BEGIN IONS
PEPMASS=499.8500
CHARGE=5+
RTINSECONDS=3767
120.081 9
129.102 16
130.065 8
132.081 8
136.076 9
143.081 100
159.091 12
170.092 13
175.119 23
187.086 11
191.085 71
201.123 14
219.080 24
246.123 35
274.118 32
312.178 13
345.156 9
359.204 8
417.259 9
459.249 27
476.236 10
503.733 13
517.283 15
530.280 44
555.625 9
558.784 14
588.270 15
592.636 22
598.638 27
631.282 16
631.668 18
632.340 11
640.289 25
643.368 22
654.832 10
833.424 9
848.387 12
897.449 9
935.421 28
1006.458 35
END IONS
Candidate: NMQDLVEDLKNKYEDEINKR picked at isotope +1
Confidence: 85%
Modified residues: none
Elemental formula: C105H172N30O38S
Share of listed intensity explained: 16%
Backbone bonds with an ion: 7 of 19
Ions assigned: y1 175.119 | y3 417.259 | y10++ 654.832 | y12+++ 517.283 | y13+++ 555.625 | y14++ 897.449 | y14+++ 598.638 | y15+++ 631.668 | immonium Y 136.076

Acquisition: Sample source (organism): Homo sapiens. enzyme=trypsin. For these spectra the fragmentation method was HCD.